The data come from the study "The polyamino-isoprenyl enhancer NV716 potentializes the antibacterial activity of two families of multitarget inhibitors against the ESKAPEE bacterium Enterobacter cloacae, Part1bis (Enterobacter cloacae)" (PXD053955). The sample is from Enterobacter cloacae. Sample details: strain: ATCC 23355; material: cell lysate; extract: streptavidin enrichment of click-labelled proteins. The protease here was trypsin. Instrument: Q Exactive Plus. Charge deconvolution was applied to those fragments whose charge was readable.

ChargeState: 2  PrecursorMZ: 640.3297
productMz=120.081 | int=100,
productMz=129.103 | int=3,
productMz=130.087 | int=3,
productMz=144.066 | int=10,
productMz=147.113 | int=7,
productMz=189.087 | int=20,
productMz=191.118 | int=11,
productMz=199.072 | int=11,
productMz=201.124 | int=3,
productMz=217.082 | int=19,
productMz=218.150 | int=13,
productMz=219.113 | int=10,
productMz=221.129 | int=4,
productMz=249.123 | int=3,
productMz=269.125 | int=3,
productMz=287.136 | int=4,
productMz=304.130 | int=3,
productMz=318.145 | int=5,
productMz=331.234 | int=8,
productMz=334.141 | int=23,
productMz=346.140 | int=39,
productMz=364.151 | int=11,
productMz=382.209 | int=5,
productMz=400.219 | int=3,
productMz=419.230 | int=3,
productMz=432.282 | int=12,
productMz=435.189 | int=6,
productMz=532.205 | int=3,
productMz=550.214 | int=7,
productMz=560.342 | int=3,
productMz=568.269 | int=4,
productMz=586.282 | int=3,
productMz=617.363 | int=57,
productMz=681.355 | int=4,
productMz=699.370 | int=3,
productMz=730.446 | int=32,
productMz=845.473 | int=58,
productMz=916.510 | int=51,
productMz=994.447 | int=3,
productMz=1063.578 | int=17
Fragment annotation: 120.08: imm F, 845.47: y8, 617.36: y6, 916.51: y9, 346.14: b3-H2O, 730.45: y7, 334.14: int. FAD, 189.09: a2, 217.08: b2, 1063.58: y10, 218.15: y2, 432.28: y4, 199.07: b2-H2O, 191.12: int. FA-CO, 364.15: b3, 219.11: int. FA, 331.23: y3, 550.21: b5, 147.11: y1, 435.19: b4, 287.14: int. GQT, 221.13: int. TF-CO, 201.12: y2-NH3, 400.22: int. IGQT, 129.10: y1-H2O, 269.13: int. GQT-H2O, 532.21: b5-H2O, 560.34: y5, 130.09: y1-NH3, 249.12: int. TF
Putative IDs:
* DTFADIGQTIAK - likely, 75%
* ESFADIGQTLAK - unlikely, 25%
More than one peptide fits the precursor and some of the fragments.
Measured neutral mass: 1278.645 Da